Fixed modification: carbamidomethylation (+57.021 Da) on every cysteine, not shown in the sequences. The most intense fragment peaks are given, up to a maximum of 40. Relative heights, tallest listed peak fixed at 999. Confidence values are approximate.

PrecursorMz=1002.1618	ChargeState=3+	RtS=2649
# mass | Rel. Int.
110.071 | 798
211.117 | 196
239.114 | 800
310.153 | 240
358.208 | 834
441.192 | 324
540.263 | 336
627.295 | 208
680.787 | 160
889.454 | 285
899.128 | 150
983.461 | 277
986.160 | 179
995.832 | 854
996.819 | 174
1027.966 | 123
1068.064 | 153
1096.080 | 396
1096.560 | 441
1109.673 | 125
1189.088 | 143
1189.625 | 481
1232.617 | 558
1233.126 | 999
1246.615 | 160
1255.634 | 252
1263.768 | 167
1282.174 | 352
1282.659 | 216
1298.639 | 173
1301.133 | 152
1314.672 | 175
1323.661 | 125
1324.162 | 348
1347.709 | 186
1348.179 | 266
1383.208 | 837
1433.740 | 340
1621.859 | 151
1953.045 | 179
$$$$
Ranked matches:
1. HTAMVSWGGVSIPN(+0.98)SPFRVNVGAGSHPNK 50%
2. HTAMVSWGGVSIPNSPFRVN(+0.98)VGAGSHPNK 35%
Protein: Filamin-A (FLNA, P21333); Taxon: Homo sapiens; Precursor neutral mass: 3003.464 Da
What each peak is for the first candidate: {"y3": 358.21, "y21²⁺": 1068.06, "y22²⁺": 1096.56, "y23²⁺": 1189.63, "y24²⁺": 1233.13, "y25²⁺": 1282.66, "y26²⁺": 1348.18, "y26³⁺": 899.13, "b2": 239.11, "b3": 310.15, "b4": 441.19, "b5": 540.26, "b6": 627.30, "b13": 1323.66, "b25²⁺": 1255.63, "b26²⁺": 1324.16, "b25-H2O²⁺": 1246.62, "a2": 211.12, "imm H": 110.07}

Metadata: Biological source: Homo sapiens. Protease: trypsin. How were the ions fragmented? By HCD.